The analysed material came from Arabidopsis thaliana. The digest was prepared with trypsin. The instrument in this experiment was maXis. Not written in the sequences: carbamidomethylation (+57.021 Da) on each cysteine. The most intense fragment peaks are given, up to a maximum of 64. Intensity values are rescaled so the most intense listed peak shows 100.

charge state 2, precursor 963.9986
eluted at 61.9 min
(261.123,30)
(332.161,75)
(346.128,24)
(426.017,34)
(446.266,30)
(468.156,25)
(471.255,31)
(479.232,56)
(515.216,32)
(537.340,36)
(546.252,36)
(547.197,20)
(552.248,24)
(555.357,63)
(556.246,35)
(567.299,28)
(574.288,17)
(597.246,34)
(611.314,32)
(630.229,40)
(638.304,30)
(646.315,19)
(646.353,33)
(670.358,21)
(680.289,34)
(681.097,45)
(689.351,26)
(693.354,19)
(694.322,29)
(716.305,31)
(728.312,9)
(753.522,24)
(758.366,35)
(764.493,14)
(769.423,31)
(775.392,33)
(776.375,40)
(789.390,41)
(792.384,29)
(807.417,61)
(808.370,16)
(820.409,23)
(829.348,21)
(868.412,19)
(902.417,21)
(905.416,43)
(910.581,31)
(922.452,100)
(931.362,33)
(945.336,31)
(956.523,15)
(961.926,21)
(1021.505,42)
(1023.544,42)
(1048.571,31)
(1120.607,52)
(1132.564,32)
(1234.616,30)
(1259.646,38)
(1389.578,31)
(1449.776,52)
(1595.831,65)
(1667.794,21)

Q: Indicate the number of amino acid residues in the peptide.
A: It has 17 residues.

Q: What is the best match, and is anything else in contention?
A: M[+15.9949]IAFNTLVVTEM[+15.9949]VADIK
Confidence: 0.99
Other candidates: none in contention

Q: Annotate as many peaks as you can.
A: 922.452 [y8+]; 332.161 [b3+]; 1595.831 [y14+]; 807.417 [b7+]; 479.232 [b4+]; 1120.607 [y10+]; 905.416 [y8-NH3+]; 1021.505 [y9+]; 789.390 [b7-H2O+]; 446.266 [y4+]; 261.123 [b2+]; 694.322 [b6+]; 1667.794 [b15+]

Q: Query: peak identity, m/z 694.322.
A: The ion b6+ accounts for m/z 694.322: the first 6 residues (MIAFNT), charge 1+.

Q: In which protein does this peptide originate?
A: Protein TIC110, chloroplastic (TIC110, Q8LPR9), residues 638 to 654 (shared; other genes: 3).

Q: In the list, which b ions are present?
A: b2, b3, b4, b6, b7 and b15.